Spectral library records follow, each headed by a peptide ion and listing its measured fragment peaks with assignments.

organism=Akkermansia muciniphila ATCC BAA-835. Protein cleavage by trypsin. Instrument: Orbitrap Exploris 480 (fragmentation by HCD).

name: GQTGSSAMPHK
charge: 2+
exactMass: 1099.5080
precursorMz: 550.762
data:
  - {moz: 381.224, RelativeIntensity: 100, assignment: "y3"}
  - {moz: 915.435, RelativeIntensity: 98, assignment: "y9"}
  - {moz: 186.087, RelativeIntensity: 70, assignment: "b2"}
  - {moz: 814.387, RelativeIntensity: 68, assignment: "y8"}
  - {moz: 169.061, RelativeIntensity: 45, assignment: "b2-NH3"}
  - {moz: 670.334, RelativeIntensity: 31, assignment: "y6"}
  - {moz: 757.366, RelativeIntensity: 27, assignment: "y7"}
  - {moz: 235.119, RelativeIntensity: 24, assignment: "int(PH)"}
  - {moz: 533.241, RelativeIntensity: 18}
  - {moz: 129.066, RelativeIntensity: 17}
  - {moz: 284.172, RelativeIntensity: 16, assignment: "y2"}
  - {moz: 583.301, RelativeIntensity: 15, assignment: "y5"}
  - {moz: 512.265, RelativeIntensity: 14, assignment: "y4"}
  - {moz: 129.102, RelativeIntensity: 13, assignment: "y1-H2O"}
  - {moz: 287.135, RelativeIntensity: 13, assignment: "b3"}
  - {moz: 363.214, RelativeIntensity: 13, assignment: "y3-H2O"}
  - {moz: 449.216, RelativeIntensity: 11, assignment: "y9-H2O(2+)"}
  - {moz: 897.424, RelativeIntensity: 11, assignment: "y9-H2O"}
  - {moz: 147.113, RelativeIntensity: 11, assignment: "y1"}
  - {moz: 458.222, RelativeIntensity: 10, assignment: "y9(2+)"}
  - {moz: 141.066, RelativeIntensity: 10, assignment: "int(TG-H2O)"}
  - {moz: 270.108, RelativeIntensity: 8, assignment: "b3-NH3"}
  - {moz: 152.034, RelativeIntensity: 8}
  - {moz: 524.237, RelativeIntensity: 7}
  - {moz: 110.071, RelativeIntensity: 7, assignment: "immonium H"}
  - {moz: 541.752, RelativeIntensity: 7, assignment: "precursor-H2O(2+)"}
  - {moz: 796.378, RelativeIntensity: 7, assignment: "y8-H2O"}
  - {moz: 338.145, RelativeIntensity: 7}
  - {moz: 542.243, RelativeIntensity: 7, assignment: "precursor-NH3(2+)"}
  - {moz: 451.232, RelativeIntensity: 6}
  - {moz: 266.161, RelativeIntensity: 6, assignment: "y2-H2O"}
  - {moz: 513.250, RelativeIntensity: 6, assignment: "y10-H2O(2+)"}
  - {moz: 159.076, RelativeIntensity: 6, assignment: "int(TG)"}
  - {moz: 504.734, RelativeIntensity: 6}
  - {moz: 513.740, RelativeIntensity: 6, assignment: "y10-NH3(2+)"}
  - {moz: 253.129, RelativeIntensity: 5}
  - {moz: 130.086, RelativeIntensity: 5, assignment: "y1-NH3"}
  - {moz: 769.331, RelativeIntensity: 5}
  - {moz: 267.109, RelativeIntensity: 5}
  - {moz: 309.120, RelativeIntensity: 5}
  - {moz: 252.098, RelativeIntensity: 5}
  - {moz: 158.092, RelativeIntensity: 5, assignment: "a2"}
  - {moz: 396.150, RelativeIntensity: 5}
  - {moz: 407.697, RelativeIntensity: 4, assignment: "y8(2+)"}
  - {moz: 269.125, RelativeIntensity: 4, assignment: "b3-H2O"}
  - {moz: 207.124, RelativeIntensity: 4, assignment: "int(PH-CO)"}
  - {moz: 224.103, RelativeIntensity: 4}
  - {moz: 668.280, RelativeIntensity: 4}
  - {moz: 787.341, RelativeIntensity: 4}
  - {moz: 386.168, RelativeIntensity: 4}
  - {moz: 504.237, RelativeIntensity: 4}
  - {moz: 440.211, RelativeIntensity: 4}
  - {moz: 166.061, RelativeIntensity: 4}
  - {moz: 739.357, RelativeIntensity: 4, assignment: "y7-H2O"}
  - {moz: 241.129, RelativeIntensity: 4}
  - {moz: 554.223, RelativeIntensity: 3}
  - {moz: 101.718, RelativeIntensity: 3}
  - {moz: 326.146, RelativeIntensity: 3, assignment: "b4-H2O"}
  - {moz: 652.320, RelativeIntensity: 3, assignment: "y6-H2O"}
  - {moz: 685.261, RelativeIntensity: 3}
  - {moz: 686.290, RelativeIntensity: 3}
  - {moz: 702.287, RelativeIntensity: 3, assignment: "b8-H2O"}
  - {moz: 515.226, RelativeIntensity: 3}
  - {moz: 536.197, RelativeIntensity: 3}
  - {moz: 368.156, RelativeIntensity: 3}
  - {moz: 379.188, RelativeIntensity: 3, assignment: "y7(2+)"}
  - {moz: 208.072, RelativeIntensity: 3}
  - {moz: 246.109, RelativeIntensity: 3, assignment: "int(TGS)"}
  - {moz: 213.086, RelativeIntensity: 3}
  - {moz: 101.071, RelativeIntensity: 3, assignment: "immonium Q"}
  - {moz: 228.099, RelativeIntensity: 3, assignment: "int(TGS-H2O)"}
  - {moz: 522.306, RelativeIntensity: 3}
  - {moz: 294.156, RelativeIntensity: 3}
  - {moz: 517.209, RelativeIntensity: 3}
  - {moz: 437.210, RelativeIntensity: 2}
  - {moz: 281.123, RelativeIntensity: 2}
  - {moz: 532.750, RelativeIntensity: 2}
  - {moz: 242.114, RelativeIntensity: 2}
  - {moz: 505.228, RelativeIntensity: 2}
  - {moz: 131.081, RelativeIntensity: 2, assignment: "int(TG-CO)"}
  - {moz: 413.178, RelativeIntensity: 2, assignment: "b5-H2O"}
  - {moz: 494.255, RelativeIntensity: 2, assignment: "y4-H2O"}
  - {moz: 212.103, RelativeIntensity: 2}
  - {moz: 497.199, RelativeIntensity: 2}
  - {moz: 175.119, RelativeIntensity: 2}
  - {moz: 535.223, RelativeIntensity: 2}
  - {moz: 879.407, RelativeIntensity: 2}
  - {moz: 511.227, RelativeIntensity: 2}
  - {moz: 495.726, RelativeIntensity: 2}
  - {moz: 571.244, RelativeIntensity: 2, assignment: "b7-H2O"}
  - {moz: 514.229, RelativeIntensity: 2}
  - {moz: 954.400, RelativeIntensity: 2, assignment: "b10"}
  - {moz: 185.093, RelativeIntensity: 2}
  - {moz: 370.180, RelativeIntensity: 2, assignment: "y7-H2O(2+)"}
  - {moz: 320.132, RelativeIntensity: 2}
  - {moz: 104.053, RelativeIntensity: 2, assignment: "immonium M"}
  - {moz: 572.234, RelativeIntensity: 2, assignment: "b7-NH3"}
  - {moz: 404.176, RelativeIntensity: 2}
  - {moz: 156.077, RelativeIntensity: 2}
  - {moz: 378.140, RelativeIntensity: 2}
Estimated confidence: high, 99%

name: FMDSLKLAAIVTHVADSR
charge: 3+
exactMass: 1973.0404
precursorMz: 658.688
data:
  - {moz: 262.151, RelativeIntensity: 100, assignment: "y2"}
  - {moz: 785.389, RelativeIntensity: 56, assignment: "y7"}
  - {moz: 129.102, RelativeIntensity: 53}
  - {moz: 110.071, RelativeIntensity: 45, assignment: "immonium H"}
  - {moz: 547.283, RelativeIntensity: 44, assignment: "y5"}
  - {moz: 684.342, RelativeIntensity: 43, assignment: "y6"}
  - {moz: 120.081, RelativeIntensity: 38, assignment: "immonium F"}
  - {moz: 251.121, RelativeIntensity: 36, assignment: "a2"}
  - {moz: 448.215, RelativeIntensity: 33, assignment: "y4"}
  - {moz: 884.460, RelativeIntensity: 33, assignment: "y8"}
  - {moz: 977.511, RelativeIntensity: 30, assignment: "b9"}
  - {moz: 856.956, RelativeIntensity: 26, assignment: "b16(2+)"}
  - {moz: 136.076, RelativeIntensity: 25}
  - {moz: 1090.597, RelativeIntensity: 25, assignment: "b10"}
  - {moz: 203.118, RelativeIntensity: 24}
  - {moz: 848.472, RelativeIntensity: 23, assignment: "y16(2+)"}
  - {moz: 690.902, RelativeIntensity: 22, assignment: "y13(2+)"}
  - {moz: 342.674, RelativeIntensity: 21, assignment: "y6(2+)"}
  - {moz: 393.199, RelativeIntensity: 19, assignment: "y7(2+)"}
  - {moz: 1139.612, RelativeIntensity: 17, assignment: "y11"}
  - {moz: 186.123, RelativeIntensity: 17}
  - {moz: 609.664, RelativeIntensity: 15, assignment: "y17(3+)"}
  - {moz: 626.854, RelativeIntensity: 15, assignment: "y12(2+)"}
  - {moz: 1068.577, RelativeIntensity: 12, assignment: "y10"}
  - {moz: 997.538, RelativeIntensity: 12, assignment: "y9"}
  - {moz: 791.443, RelativeIntensity: 11}
  - {moz: 570.311, RelativeIntensity: 10, assignment: "y11(2+)"}
  - {moz: 652.683, RelativeIntensity: 10, assignment: "precursor-H2O(3+)"}
  - {moz: 1290.717, RelativeIntensity: 10, assignment: "b12"}
  - {moz: 906.478, RelativeIntensity: 10, assignment: "b8"}
  - {moz: 279.116, RelativeIntensity: 9, assignment: "b2"}
  - {moz: 1252.696, RelativeIntensity: 9, assignment: "y12"}
  - {moz: 835.438, RelativeIntensity: 9, assignment: "b7"}
  - {moz: 474.273, RelativeIntensity: 9}
  - {moz: 714.392, RelativeIntensity: 9, assignment: "b13(2+)"}
  - {moz: 565.986, RelativeIntensity: 9, assignment: "y16(3+)"}
  - {moz: 442.733, RelativeIntensity: 8, assignment: "y8(2+)"}
  - {moz: 747.450, RelativeIntensity: 8, assignment: "y14(2+)"}
  - {moz: 104.053, RelativeIntensity: 8, assignment: "immonium M"}
  - {moz: 705.385, RelativeIntensity: 8, assignment: "b13-H2O(2+)"}
  - {moz: 664.351, RelativeIntensity: 8}
  - {moz: 1189.665, RelativeIntensity: 8, assignment: "b11"}
  - {moz: 394.138, RelativeIntensity: 8, assignment: "b3"}
  - {moz: 771.416, RelativeIntensity: 7}
  - {moz: 423.199, RelativeIntensity: 7, assignment: "int(HVAD)"}
  - {moz: 497.342, RelativeIntensity: 7}
  - {moz: 201.124, RelativeIntensity: 7, assignment: "int(SL)"}
  - {moz: 791.672, RelativeIntensity: 7}
  - {moz: 217.137, RelativeIntensity: 7}
  - {moz: 890.444, RelativeIntensity: 7}
  - {moz: 630.354, RelativeIntensity: 7}
  - {moz: 481.173, RelativeIntensity: 7, assignment: "b4"}
  - {moz: 595.331, RelativeIntensity: 7, assignment: "b11(2+)"}
  - {moz: 524.246, RelativeIntensity: 7}
  - {moz: 759.413, RelativeIntensity: 6}
  - {moz: 256.166, RelativeIntensity: 6, assignment: "int(LAA)"}
  - {moz: 878.469, RelativeIntensity: 6}
  - {moz: 1037.580, RelativeIntensity: 6}
  - {moz: 790.955, RelativeIntensity: 6, assignment: "y15(2+)"}
  - {moz: 175.119, RelativeIntensity: 6, assignment: "y1"}
  - {moz: 966.530, RelativeIntensity: 6}
  - {moz: 763.920, RelativeIntensity: 6, assignment: "b14(2+)"}
  - {moz: 157.133, RelativeIntensity: 6, assignment: "int(LA-CO)"}
  - {moz: 1272.700, RelativeIntensity: 6, assignment: "b12-H2O"}
  - {moz: 242.187, RelativeIntensity: 6, assignment: "int(LK)"}
  - {moz: 147.112, RelativeIntensity: 6}
  - {moz: 214.118, RelativeIntensity: 5}
  - {moz: 727.395, RelativeIntensity: 5}
  - {moz: 644.858, RelativeIntensity: 5}
  - {moz: 791.230, RelativeIntensity: 5}
  - {moz: 534.793, RelativeIntensity: 5, assignment: "y10(2+)"}
  - {moz: 991.560, RelativeIntensity: 5}
  - {moz: 771.614, RelativeIntensity: 5}
  - {moz: 527.635, RelativeIntensity: 5}
  - {moz: 102.055, RelativeIntensity: 5}
  - {moz: 235.145, RelativeIntensity: 5}
  - {moz: 650.354, RelativeIntensity: 5}
  - {moz: 239.113, RelativeIntensity: 5, assignment: "int(TH)"}
  - {moz: 609.320, RelativeIntensity: 5}
  - {moz: 1291.699, RelativeIntensity: 5}
  - {moz: 812.499, RelativeIntensity: 5}
  - {moz: 837.960, RelativeIntensity: 5}
  - {moz: 699.400, RelativeIntensity: 5}
  - {moz: 1237.691, RelativeIntensity: 5}
  - {moz: 771.214, RelativeIntensity: 5}
  - {moz: 173.128, RelativeIntensity: 5, assignment: "int(SL-CO)"}
  - {moz: 384.262, RelativeIntensity: 5, assignment: "int(KLAA)"}
  - {moz: 1081.582, RelativeIntensity: 5}
  - {moz: 787.420, RelativeIntensity: 5}
  - {moz: 183.149, RelativeIntensity: 5}
  - {moz: 807.437, RelativeIntensity: 5, assignment: "a7"}
  - {moz: 594.261, RelativeIntensity: 5, assignment: "b5"}
  - {moz: 185.129, RelativeIntensity: 4, assignment: "int(LA)"}
  - {moz: 849.463, RelativeIntensity: 4}
  - {moz: 499.277, RelativeIntensity: 4, assignment: "y9(2+)"}
  - {moz: 1054.904, RelativeIntensity: 4}
  - {moz: 823.444, RelativeIntensity: 4}
  - {moz: 913.992, RelativeIntensity: 4, assignment: "y17(2+)"}
  - {moz: 338.183, RelativeIntensity: 4, assignment: "int(VTH)"}
  - {moz: 660.343, RelativeIntensity: 4}
Estimated confidence: high, 99%